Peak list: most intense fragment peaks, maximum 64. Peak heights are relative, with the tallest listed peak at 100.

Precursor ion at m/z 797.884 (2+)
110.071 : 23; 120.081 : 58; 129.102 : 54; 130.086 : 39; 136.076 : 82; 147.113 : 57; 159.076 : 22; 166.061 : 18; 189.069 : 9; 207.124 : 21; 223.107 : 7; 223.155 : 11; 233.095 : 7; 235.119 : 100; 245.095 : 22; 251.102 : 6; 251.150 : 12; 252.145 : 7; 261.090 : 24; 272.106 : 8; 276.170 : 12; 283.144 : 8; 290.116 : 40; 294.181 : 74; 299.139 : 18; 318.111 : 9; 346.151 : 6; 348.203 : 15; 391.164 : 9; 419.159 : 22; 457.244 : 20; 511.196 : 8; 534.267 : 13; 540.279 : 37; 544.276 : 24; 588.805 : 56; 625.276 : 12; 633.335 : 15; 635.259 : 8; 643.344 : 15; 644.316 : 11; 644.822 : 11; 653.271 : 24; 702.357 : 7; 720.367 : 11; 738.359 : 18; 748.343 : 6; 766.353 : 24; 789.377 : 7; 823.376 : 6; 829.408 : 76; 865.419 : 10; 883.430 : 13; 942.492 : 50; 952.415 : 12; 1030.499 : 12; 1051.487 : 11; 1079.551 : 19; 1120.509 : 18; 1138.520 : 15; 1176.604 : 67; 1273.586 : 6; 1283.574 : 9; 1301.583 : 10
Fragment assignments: 147.113 = y1 +K; 294.181 = y2 +F; 457.244 = y3 +Y; 544.276 = y4 +S; 643.344 = y5 +V; 829.408 = y7 +GE; 942.492 = y8 +I; 1079.551 = y9 +H; 540.279 = y9^2+; 1176.604 = y10 +P; 588.805 = y10^2+; 159.076 = b2 +TG; 290.116 = b3 +M; 419.159 = b4 +E; 653.271 = b6 +PH; 766.353 = b7 +I; 823.376 = b8 +G; 952.415 = b9 +E; 1051.487 = b10 +V; 1138.520 = b11 +S; 1301.583 = b12 +Y; 129.102 = y1-18; 130.086 = y1-17; 276.170 = y2-18; 644.316 = y11-18^2+; 738.359 = y13-18^2+; 272.106 = b3-18; 635.259 = b6-18; 748.343 = b7-18; 1120.509 = b11-18; 1283.574 = b12-18; 391.164 = a4; 625.276 = a6; 1273.586 = a12; 189.069 = internal GM; 207.124 = internal PH-28; 223.107 = internal SY-28; 223.155 = internal HI-28; 233.095 = internal ME-28; 235.119 = internal PH; 251.102 = internal SY; 251.150 = internal HI; 261.090 = internal ME; 318.111 = internal GME; 348.203 = internal PHI; 534.267 = internal PHIGE; 633.335 = internal PHIGEV; 110.071 = H immonium; 120.081 = F immonium; 136.076 = Y immonium; 644.822 = y11-18^2+ isotope
Interpretation: TGMEPHIGEVSYFK
How sure: 99%
Intensity explained: 90%; Order taken from the database: T1-G2

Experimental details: Digestion: trypsin. Spectra from Q Exactive, fragmentation method HCD.